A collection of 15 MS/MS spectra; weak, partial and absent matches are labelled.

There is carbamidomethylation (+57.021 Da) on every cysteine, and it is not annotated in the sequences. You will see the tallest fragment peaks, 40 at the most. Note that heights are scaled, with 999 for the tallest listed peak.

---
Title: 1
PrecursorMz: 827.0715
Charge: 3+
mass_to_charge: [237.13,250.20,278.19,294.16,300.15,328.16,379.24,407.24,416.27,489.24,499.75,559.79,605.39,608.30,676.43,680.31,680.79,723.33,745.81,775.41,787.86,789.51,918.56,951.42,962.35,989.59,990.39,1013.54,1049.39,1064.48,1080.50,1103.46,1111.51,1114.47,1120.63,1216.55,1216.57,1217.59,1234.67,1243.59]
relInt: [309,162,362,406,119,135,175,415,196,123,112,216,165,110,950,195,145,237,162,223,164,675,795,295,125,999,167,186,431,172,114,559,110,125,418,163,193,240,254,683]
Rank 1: VHGLPTTS(ph)PSGMNMAELAQQVVK(+4) 70%; or VHGLPTT(ph)SPSGMNMAELAQQVVK(+4) 15%; or VHGLPT(ph)TSPSGMNMAELAQQVVK(+4) 10%; or VHGLPTTSPS(ph)GMNMAELAQQVVK(+4) 5%
The peaks do not settle the modification site.
Assigned peaks under the best match: 989.59 [y9] | 676.43 [y6] | 918.56 [y8] | 789.51 [y7] | 1120.63 [y10] | 407.24 [b4] | 294.16 [b3] | 237.13 [b2] | 1234.67 [y11] | 775.41 [b8-H3PO4] | 379.24 [a4] | 605.39 [y5] | 745.81 [b14 2+] | 250.20 [y2] | 328.16 [int AQQ] | 1114.47 [b11] | 300.15 [int PTT]

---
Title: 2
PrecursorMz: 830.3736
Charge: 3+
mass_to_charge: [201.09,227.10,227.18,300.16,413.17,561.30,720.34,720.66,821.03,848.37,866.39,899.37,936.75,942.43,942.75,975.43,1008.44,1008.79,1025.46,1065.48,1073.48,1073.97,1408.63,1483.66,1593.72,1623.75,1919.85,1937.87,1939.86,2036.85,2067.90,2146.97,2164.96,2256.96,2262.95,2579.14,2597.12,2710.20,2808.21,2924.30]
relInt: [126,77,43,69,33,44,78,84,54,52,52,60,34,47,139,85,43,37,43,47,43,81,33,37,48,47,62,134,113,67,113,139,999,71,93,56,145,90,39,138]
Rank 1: LLPEGEETLES(ph)DDEK(+4)DEHTSK(+4) 45%; or LLPEGEET(ph)LESDDEK(+4)DEHTSK(+4) 10%; or LLPEGEETLESDDEK(+4)DEHTS(ph)K(+4) 10%
The peaks do not settle the modification site.
Assigned peaks under the best match: 2164.96 [y19-H3PO4] | 2067.90 [y18-H3PO4] | 2262.95 [y19] | 720.34 [y6] | 2036.85 [y17] | 1623.75 [y14-H3PO4] | 227.18 [b2] | 413.17 [int PEGE]

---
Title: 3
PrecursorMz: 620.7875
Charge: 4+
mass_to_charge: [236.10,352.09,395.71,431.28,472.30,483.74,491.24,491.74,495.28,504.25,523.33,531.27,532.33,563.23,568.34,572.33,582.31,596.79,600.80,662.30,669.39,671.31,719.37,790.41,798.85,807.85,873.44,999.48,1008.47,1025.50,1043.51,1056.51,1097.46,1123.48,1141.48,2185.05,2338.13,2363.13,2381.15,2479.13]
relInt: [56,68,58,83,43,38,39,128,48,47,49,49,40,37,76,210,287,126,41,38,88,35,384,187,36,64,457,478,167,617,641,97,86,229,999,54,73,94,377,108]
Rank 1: ER(+6)R(+6)EEQTDTS(ph)DGESVTHHIR(+6) 60%; or ER(+6)R(+6)EEQTDTSDGES(ph)VTHHIR(+6) 15%; or ER(+6)R(+6)EEQTDT(ph)SDGESVTHHIR(+6) 10%
The peaks do not settle the modification site.
Assigned peaks under the best match: 1056.51 [b8] | 669.39 [y5] | 431.28 [y3] | 568.34 [y4] | 807.85 [b14-H3PO4 2+] | 662.30 [y11 2+] | 671.31 [b11-H3PO4 2+]

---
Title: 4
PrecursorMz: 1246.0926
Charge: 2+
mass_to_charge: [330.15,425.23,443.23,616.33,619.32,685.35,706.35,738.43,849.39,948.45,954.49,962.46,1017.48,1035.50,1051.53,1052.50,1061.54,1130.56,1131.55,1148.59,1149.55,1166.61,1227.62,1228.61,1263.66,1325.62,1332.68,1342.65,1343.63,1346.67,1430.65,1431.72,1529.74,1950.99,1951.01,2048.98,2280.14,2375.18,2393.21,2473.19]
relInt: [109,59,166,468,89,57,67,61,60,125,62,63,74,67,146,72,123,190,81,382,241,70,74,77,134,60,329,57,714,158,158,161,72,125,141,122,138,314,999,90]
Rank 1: IPMTPTSSFVSPPPPTAS(ph)PHSNR(+6) 90%
Assigned peaks: 1343.63 [y12] | 616.33 [y5] | 1148.59 [b11] | 1332.68 [y13-H3PO4] | 1130.56 [b11-H2O] | 443.23 [b4] | 1431.72 [y14-H3PO4] | 1430.65 [y13] | 1051.53 [y10-H3PO4] | 2280.14 [y22-H3PO4] | 1950.99 [y19-H3PO4] | 1061.54 [b10] | 2048.98 [y19] | 330.15 [int PMT] | 619.32 [int PTSSFV] | 1227.62 [b12-H2O] | 1529.74 [y14] | 962.46 [b9] | 954.49 [y9-H3PO4] | 1325.62 [y12-H2O] | 425.23 [b4-H2O] | 685.35 [y6-H3PO4] | 1342.65 [b13]

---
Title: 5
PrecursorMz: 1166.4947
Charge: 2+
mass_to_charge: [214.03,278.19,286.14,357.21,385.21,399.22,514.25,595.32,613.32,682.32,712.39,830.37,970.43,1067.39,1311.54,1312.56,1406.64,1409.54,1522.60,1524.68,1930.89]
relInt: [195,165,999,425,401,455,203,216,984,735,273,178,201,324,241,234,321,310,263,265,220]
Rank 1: VADVLDVLNEVDEYS(ph)GSS(ph)EK(+4) 25%; or VADVLDVLNEVDEYS(ph)GS(ph)SEK(+4) 25%; or VADVLDVLNEVDEYSGS(ph)S(ph)EK(+4) 20%; or VADVLDVLNEVDEY(ph)SGSS(ph)EK(+4) 5%
The peaks do not settle the modification site.
Assigned peaks under the best match: 286.14 [b3] | 613.32 [b6] | 399.22 [int ADVL] | 357.21 [a4] | 385.21 [b4] | 1067.39 [y9-H3PO4] | 1409.54 [y12-H3PO4] | 712.39 [b7] | 1522.60 [y13-H3PO4]

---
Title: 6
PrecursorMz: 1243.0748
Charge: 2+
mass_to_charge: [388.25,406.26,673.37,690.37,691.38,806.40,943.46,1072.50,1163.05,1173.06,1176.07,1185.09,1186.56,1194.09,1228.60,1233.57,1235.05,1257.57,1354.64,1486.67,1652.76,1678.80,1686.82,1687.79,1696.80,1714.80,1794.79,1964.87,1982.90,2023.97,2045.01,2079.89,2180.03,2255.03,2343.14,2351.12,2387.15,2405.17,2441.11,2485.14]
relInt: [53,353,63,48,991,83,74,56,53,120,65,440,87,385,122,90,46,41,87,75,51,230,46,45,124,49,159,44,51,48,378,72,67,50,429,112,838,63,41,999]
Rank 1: TATS(ph)PK(+4)ETVEEGVEHDPGMPASK(+4) 65%; or T(ph)ATSPK(+4)ETVEEGVEHDPGMPASK(+4) 20%
The peaks do not settle the modification site.
Assigned peaks under the best match: 2485.14 [p] | 691.38 [y7] | 1194.09 [p-H3PO4 2+] | 2045.01 [y19] | 406.26 [y4] | 1794.79 [b16] | 1696.80 [b16-H3PO4] | 1228.60 [y12] | 806.40 [y8] | 1486.67 [y14] | 943.46 [y9] | 2079.89 [b19] | 673.37 [y7-H2O] | 1072.50 [y10] | 388.25 [y4-H2O] | 1686.82 [y16] | 1257.57 [b11]

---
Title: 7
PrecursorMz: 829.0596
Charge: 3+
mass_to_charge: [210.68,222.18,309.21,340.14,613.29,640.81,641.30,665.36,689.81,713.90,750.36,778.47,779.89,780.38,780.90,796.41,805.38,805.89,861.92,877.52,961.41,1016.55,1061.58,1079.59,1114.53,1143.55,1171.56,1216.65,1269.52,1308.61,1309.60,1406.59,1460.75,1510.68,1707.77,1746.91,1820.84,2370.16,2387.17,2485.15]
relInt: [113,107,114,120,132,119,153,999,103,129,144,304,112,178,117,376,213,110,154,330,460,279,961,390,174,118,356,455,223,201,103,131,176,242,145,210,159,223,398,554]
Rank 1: LSS(ph)ESHHGGSPIHW(ox)VLPAGMSAK(+4) 90%
Assigned peaks: 665.36 [y7] | 1061.58 [y10-H2O] | 961.41 [b10-H3PO4] | 1216.65 [y11] | 1079.59 [y10] | 796.41 [p-H3PO4 3+] | 1171.56 [b12-H3PO4] | 877.52 [y9] | 1510.68 [b14-H3PO4] | 1269.52 [b12] | 805.38 [b15-H3PO4 2+] | 1746.91 [y17-H2O] | 1308.61 [b13-H3PO4] | 1820.84 [b16] | 861.92 [b16-H3PO4 2+] | 1406.59 [b13] | 713.90 [y13 2+] | 340.14 [int HW(ox)] | 309.21 [y3] | 222.18 [y2]

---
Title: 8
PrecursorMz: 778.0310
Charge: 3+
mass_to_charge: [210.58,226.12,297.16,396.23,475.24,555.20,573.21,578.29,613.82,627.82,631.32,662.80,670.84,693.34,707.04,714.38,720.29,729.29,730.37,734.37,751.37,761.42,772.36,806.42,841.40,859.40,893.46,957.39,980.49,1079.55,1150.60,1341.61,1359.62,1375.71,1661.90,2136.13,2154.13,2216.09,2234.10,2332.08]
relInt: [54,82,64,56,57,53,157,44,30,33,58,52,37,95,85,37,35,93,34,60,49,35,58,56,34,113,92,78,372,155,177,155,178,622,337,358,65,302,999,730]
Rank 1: S(ph)R(+6)SSS(ph)PGK(+4)PQAVSSLNSSHSR(+6) 40%; or SR(+6)S(ph)SS(ph)PGK(+4)PQAVSSLNSSHSR(+6) 15%; or SR(+6)SS(ph)S(ph)PGK(+4)PQAVSSLNSSHSR(+6) 15%; or S(ph)R(+6)SS(ph)SPGK(+4)PQAVSSLNSSHSR(+6) 5%
The peaks do not settle the modification site.
Assigned peaks under the best match: 2332.08 [p] | 1375.71 [y13] | 980.49 [y9] | 1661.90 [y16] | 1150.60 [y11] | 573.21 [b5-H3PO4] | 1079.55 [y10] | 859.40 [b8-H3PO4] | 693.34 [y6] | 893.46 [y8] | 226.12 [int PQ] | 957.39 [b8] | 297.16 [int PQA] | 772.36 [p-NH3 3+] | 631.32 [y12-NH3 2+] | 475.24 [y4-NH3] | 806.42 [y7] | 396.23 [int PQAV] | 578.29 [b11-H3PO4 2+] | 627.82 [b12-H3PO4 2+]

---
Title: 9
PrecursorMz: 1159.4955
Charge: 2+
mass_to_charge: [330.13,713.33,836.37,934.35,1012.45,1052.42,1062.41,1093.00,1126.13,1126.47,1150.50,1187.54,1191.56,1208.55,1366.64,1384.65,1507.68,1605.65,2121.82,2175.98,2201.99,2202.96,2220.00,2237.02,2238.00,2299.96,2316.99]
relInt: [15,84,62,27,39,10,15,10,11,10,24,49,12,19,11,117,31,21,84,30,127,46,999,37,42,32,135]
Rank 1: R(+6)S(ph)SECLDGTLTPSDGQSMER(+6) 45%; or R(+6)SS(ph)ECLDGTLTPSDGQSMER(+6) 15%
The peaks do not settle the modification site.
Assigned peaks under the best match: 1384.65 [y13] | 713.33 [y6] | 836.37 [b7-H3PO4] | 1012.45 [y9] | 1507.68 [b14-H3PO4] | 934.35 [b7] | 1150.50 [p-H2O 2+] | 1605.65 [b14] | 330.13 [b2] | 1366.64 [y13-H2O]

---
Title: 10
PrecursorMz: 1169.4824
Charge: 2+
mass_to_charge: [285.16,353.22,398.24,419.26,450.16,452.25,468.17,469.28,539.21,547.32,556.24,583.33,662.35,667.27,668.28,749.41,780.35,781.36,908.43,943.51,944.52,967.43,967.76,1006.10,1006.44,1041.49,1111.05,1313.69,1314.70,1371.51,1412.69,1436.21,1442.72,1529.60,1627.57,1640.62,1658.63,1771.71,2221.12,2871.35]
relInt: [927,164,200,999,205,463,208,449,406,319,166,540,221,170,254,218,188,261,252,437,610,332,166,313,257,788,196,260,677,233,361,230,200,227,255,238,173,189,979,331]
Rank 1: NGILAIEGTGSDVDDDM(ox)S(ph)GDEK(+4) 90%
Assigned peaks: 285.16 [b3] | 452.25 [b5-NH3] | 469.28 [b5] | 1627.57 [y15] | 668.28 [y6-H3PO4] | 1371.51 [y13-H3PO4] | 1529.60 [y15-H3PO4] | 398.24 [b4] | 1771.71 [y17-H3PO4] | 1658.63 [y16-H3PO4]

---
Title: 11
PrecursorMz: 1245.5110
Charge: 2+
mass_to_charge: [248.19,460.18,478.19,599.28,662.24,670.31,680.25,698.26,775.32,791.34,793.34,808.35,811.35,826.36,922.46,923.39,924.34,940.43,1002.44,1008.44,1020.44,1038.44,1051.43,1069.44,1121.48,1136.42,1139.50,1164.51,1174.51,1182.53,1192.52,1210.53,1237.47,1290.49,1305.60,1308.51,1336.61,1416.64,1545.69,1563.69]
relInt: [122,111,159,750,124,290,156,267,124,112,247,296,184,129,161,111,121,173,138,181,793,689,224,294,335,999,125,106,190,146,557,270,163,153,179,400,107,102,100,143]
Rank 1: SASSYSDIEEIATPDSS(ph)APSS(ph)PK(+4) 45%; or SASSYSDIEEIATPDS(ph)SAPSS(ph)PK(+4) 30%; or SASSYSDIEEIATPDSS(ph)APS(ph)SPK(+4) 5%
The peaks do not settle the modification site.
Assigned peaks under the best match: 1136.42 [y10] | 599.28 [y5] | 1038.44 [y10-H3PO4] | 1308.51 [y12] | 1069.44 [b10] | 670.31 [y6] | 1210.53 [y12-H3PO4] | 698.26 [b7] | 793.34 [b8-H2O] | 1051.43 [b10-H2O] | 811.35 [b8] | 1237.47 [y11] | 478.19 [b5-H2O] | 680.25 [b7-H2O] | 1290.49 [y12-H2O] | 1182.53 [b11] | 826.36 [y8-H3PO4] | 1139.50 [y11-H3PO4] | 248.19 [y2] | 924.34 [y8] | 1164.51 [b11-H2O]

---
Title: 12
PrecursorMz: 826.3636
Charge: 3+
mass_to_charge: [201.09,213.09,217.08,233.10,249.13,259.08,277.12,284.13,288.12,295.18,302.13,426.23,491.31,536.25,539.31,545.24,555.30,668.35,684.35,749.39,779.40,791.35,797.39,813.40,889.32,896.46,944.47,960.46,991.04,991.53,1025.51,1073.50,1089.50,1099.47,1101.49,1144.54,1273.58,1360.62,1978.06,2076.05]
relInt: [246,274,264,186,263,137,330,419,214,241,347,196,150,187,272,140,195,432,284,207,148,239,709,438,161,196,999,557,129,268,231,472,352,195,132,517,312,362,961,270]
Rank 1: EM(ox)DTAR(+6)T(ph)PLSEAEFEEIMNR(+6) 99%
Assigned peaks: 944.47 [y7] | 797.39 [y6] | 1144.54 [y9] | 1073.50 [y8] | 668.35 [y5] | 1360.62 [y11] | 1273.58 [y10] | 213.09 [b2-CH4SO] | 539.31 [y4] | 295.18 [y2] | 288.12 [int DTA] | 426.23 [y3] | 1099.47 [b9-H2O] | 889.32 [b7-H2O] | 259.08 [b2-H2O]

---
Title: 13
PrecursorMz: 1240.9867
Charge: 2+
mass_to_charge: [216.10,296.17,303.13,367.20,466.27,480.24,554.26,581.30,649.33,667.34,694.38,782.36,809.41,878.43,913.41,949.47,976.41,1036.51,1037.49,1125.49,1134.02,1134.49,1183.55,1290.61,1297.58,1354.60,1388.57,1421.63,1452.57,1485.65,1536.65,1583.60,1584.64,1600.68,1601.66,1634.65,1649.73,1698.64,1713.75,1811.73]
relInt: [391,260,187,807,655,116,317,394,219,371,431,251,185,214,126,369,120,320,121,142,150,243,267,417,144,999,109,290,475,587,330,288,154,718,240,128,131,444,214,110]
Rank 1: SQSS(ph)SLLDMGNM(ox)SAS(ph)DLDVADR(+6) 60%; or SQSSS(ph)LLDMGNM(ox)SAS(ph)DLDVADR(+6) 35%
The peaks do not settle the modification site.
Assigned peaks under the best match: 1354.60 [y13-H3PO4] | 367.20 [y3] | 1600.68 [y15-H3PO4] | 466.27 [y4] | 1485.65 [y14-H3PO4] | 1452.57 [y13] | 1698.64 [y15] | 694.38 [y6] | 581.30 [y5] | 216.10 [b2] | 949.47 [y9-H3PO4] | 1036.51 [y10-H3PO4] | 1583.60 [y14] | 296.17 [y2] | 1134.49 [y10] | 878.43 [y8-H3PO4] | 1713.75 [y16-H3PO4] | 303.13 [b3] | 809.41 [y7] | 1297.58 [y12-H3PO4] | 1634.65 [y15-CH4SO] | 976.41 [y8] | 1811.73 [y16]

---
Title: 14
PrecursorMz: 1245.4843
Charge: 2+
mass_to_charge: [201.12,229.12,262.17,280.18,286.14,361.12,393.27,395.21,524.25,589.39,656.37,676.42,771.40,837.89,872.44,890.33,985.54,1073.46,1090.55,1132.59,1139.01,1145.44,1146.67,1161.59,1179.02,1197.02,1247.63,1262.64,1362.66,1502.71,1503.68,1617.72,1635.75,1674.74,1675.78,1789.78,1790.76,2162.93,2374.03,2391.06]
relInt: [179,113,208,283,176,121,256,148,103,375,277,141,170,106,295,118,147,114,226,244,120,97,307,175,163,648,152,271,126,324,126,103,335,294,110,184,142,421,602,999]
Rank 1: SS(ph)SNDSVDEETAES(ph)DTSPVLEK(+4) 15%; or S(ph)SSNDSVDEETAES(ph)DTSPVLEK(+4) 15%; or SSS(ph)NDSVDEETAES(ph)DTSPVLEK(+4) 15%; or SSSNDS(ph)VDEETAES(ph)DTSPVLEK(+4) 15%
The peaks do not settle the modification site.
Assigned peaks under the best match: 589.39 [y5] | 1635.75 [y15-H3PO4] | 280.18 [y2] | 1262.64 [y12-H3PO4] | 393.27 [y3] | 1090.55 [y10-H3PO4] | 262.17 [y2-H2O] | 286.14 [int TSP] | 1161.59 [y11-H3PO4] | 676.42 [y6]

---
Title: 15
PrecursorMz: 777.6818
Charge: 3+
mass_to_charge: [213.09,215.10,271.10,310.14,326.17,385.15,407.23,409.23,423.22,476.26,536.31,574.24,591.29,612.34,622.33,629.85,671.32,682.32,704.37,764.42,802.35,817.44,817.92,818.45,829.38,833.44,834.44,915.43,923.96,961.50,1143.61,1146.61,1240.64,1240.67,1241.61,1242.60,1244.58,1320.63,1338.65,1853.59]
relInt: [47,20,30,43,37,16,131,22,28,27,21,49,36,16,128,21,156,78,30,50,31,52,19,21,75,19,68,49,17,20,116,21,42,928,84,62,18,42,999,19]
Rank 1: SGSSS(ph)PDSEITELK(+4)FPSINHD 45%; or SGSS(ph)SPDSEITELK(+4)FPSINHD 10%; or SGSSSPDSEIT(ph)ELK(+4)FPSINHD 10%; or SGSSSPDS(ph)EITELK(+4)FPSINHD 10%
The peaks do not settle the modification site.
Assigned peaks under the best match: 682.32 [y6] | 829.38 [y7] | 271.10 [y2] | 961.50 [y8] | 385.15 [y3]

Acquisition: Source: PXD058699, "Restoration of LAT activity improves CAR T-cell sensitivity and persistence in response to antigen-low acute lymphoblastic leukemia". This sample is of Homo sapiens origin. Protein digestion was performed with trypsin. Measurements were performed with Q Exactive HF-X as the instrument. Fragment m/z values are singly charged equivalents where a charge could be assigned, and as recorded otherwise.